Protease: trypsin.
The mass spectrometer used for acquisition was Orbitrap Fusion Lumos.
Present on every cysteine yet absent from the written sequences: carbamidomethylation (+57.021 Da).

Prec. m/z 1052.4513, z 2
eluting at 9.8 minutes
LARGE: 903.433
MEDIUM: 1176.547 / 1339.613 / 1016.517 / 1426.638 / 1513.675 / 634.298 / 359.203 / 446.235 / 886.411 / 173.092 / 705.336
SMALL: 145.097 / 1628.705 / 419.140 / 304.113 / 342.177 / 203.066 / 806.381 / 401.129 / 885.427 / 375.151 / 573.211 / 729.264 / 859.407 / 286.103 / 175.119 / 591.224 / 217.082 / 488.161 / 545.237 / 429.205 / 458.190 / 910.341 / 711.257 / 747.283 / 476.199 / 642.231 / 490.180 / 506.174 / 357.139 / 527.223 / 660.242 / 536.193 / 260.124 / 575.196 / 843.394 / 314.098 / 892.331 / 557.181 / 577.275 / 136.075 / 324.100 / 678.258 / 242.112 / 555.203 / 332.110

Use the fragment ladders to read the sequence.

The neutral mass of the precursor (m/z 1052.4513, 2+) is 2102.888 Da.

From the C-terminus, the y series, with water plus one proton (19.018) as its origin:
y1 175.119: +156.101 = R
y3 359.203: +184.084 = a gap that fits P + S (order open)
y4 446.235: +87.032 = S
y5 577.275: +131.040 = M
y6 634.298: +57.023 = G
y7 705.336: +71.038 = A
y8 806.381: +101.045 = T
y9 903.433: +97.052 = P
y10 1016.517: +113.084 = L/I
y11 1176.547: +160.030 = C(+57.02)
y12 1339.613: +163.066 = Y
y13 1426.638: +87.025 = S
y14 1513.675: +87.037 = S
y15 1628.705: +115.030 = D
What remains between the final y ion and the whole peptide (MH+)? 475.19 = an open gap

b ladder, starting at 1.007 for a proton, read from the N-terminus:
b2 173.092: +172.085 = a gap that fits A + T (order open)
b3 260.124: +87.032 = S
b4 375.151: +115.027 = D
b5 476.199: +101.048 = T
b6 591.224: +115.025 = D
b7 678.258: +87.034 = S

So far the sequence reads [172.085]SDTDSSYCLPTAGMS[184.084]R, with masses in place of the unread parts. L stands for leucine or isoleucine, which have the same mass.

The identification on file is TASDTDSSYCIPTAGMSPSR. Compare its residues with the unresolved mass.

TA accounts for the 172.085 gap (calc. 172.085).
PS accounts for the 184.084 gap (calc. 184.085).
Peptide mass: 2102.888 Da (calculated).

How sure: secure
Assigned peaks: 903.433 y9+ | 1176.547 y11+ | 1339.613 y12+ | 1016.517 y10+ | 1426.638 y13+ | 1513.675 y14+ | 634.298 y6+ | 359.203 y3+ | 446.235 y4+ | 886.411 y9-NH3+ | 173.092 b2+ | 705.336 y7+ | 145.097 a2+ | 1628.705 y15+ | 419.140 int(SDTD) | 304.113 int(SDT) | 342.177 y3-NH3+ | 203.066 int(SD) | 806.381 y8+ | 885.427 y9-H2O+ | 375.151 b4+ | 573.211 b6-H2O+ | 286.103 int(SDT-H2O) | 175.119 y1+ | 591.224 b6+ | 217.082 int(DT) | 545.237 int(PTAGMS) | 429.205 y4-NH3+ | 458.190 b5-H2O+ | 910.341 b9-H2O+ | 747.283 b8-H2O+ | 476.199 b5+ | 357.139 b4-H2O+ | 660.242 b7-H2O+ | 260.124 b3+ | 314.098 int(DTD-H2O) | 577.275 y5+ | 136.075 immonium Y | 324.100 int(YC) | 678.258 b7+ | 242.112 b3-H2O+ | 332.110 int(DTD)